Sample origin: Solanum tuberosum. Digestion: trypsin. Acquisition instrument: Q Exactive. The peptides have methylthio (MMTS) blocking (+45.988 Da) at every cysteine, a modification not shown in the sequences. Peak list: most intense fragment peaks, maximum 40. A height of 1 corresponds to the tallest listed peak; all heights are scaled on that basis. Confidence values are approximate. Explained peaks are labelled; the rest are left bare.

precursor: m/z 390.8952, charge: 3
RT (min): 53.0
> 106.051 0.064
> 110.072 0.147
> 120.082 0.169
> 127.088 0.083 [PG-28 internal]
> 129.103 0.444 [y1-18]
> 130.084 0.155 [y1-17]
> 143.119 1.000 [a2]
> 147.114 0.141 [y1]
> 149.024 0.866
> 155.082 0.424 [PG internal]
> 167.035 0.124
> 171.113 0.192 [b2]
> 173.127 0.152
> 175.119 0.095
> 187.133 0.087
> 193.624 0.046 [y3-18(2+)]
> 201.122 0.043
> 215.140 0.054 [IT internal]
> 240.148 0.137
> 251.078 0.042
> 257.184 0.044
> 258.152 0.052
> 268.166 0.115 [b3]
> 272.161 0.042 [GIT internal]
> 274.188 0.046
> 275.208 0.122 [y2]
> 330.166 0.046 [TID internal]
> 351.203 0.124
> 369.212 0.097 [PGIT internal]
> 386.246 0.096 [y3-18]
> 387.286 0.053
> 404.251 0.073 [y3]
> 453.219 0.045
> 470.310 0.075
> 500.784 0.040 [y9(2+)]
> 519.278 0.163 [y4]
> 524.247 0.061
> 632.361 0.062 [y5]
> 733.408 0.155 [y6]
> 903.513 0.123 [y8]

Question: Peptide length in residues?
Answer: 11 amino acid residues.

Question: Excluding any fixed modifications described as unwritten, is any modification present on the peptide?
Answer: No, none.

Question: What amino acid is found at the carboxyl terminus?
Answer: The residue is lysine (K).

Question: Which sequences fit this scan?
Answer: GLPGITIDEKK
Confidence in the match: very high, 99%

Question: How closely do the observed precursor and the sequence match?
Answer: Calculated m/z: 390.8958; error: -1.6 ppm.

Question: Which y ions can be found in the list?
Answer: y1, y2, y3, y4, y5, y6, y8 and y9.